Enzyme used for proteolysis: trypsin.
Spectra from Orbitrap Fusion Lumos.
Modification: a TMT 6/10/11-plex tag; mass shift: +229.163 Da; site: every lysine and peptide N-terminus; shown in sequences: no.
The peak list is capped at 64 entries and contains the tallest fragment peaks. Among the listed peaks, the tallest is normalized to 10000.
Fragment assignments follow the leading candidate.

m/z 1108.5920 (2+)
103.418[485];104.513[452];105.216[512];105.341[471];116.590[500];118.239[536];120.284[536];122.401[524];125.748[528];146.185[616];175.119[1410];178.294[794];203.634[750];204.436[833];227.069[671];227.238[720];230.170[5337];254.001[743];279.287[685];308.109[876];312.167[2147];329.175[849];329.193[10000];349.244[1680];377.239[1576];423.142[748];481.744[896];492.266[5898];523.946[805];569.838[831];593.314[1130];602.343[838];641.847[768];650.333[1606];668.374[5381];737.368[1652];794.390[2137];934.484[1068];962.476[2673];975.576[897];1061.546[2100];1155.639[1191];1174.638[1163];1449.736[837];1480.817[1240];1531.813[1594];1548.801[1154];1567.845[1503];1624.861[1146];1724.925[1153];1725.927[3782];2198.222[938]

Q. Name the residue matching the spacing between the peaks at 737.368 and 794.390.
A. A residue mass of 57.021, that of glycine (G), matches the observed gap of 57.022.

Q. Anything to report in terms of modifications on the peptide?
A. No, none to report.

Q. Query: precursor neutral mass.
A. The m/z less the proton mass (1.00728), all multiplied by 2, is 2215.169 Da.

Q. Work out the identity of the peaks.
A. 175.119 -> y1, 329.193 -> y3, 668.374 -> y6, 1155.639 -> y11, 1724.925 -> y18, 377.239 -> b1, 492.266 -> b2, 593.314 -> b3, 650.333 -> b4, 737.368 -> b5, 794.390 -> b6, 962.476 -> b8, 1061.546 -> b9, 1174.638 -> b10, 1449.736 -> b13, 1548.801 -> b14, 312.167 -> y3-NH3, 349.244 -> a1, 934.484 -> a8, 230.170 -> cleaved tag

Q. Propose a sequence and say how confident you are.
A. FDTGSGPAVLTSSVPIEPGR (confident)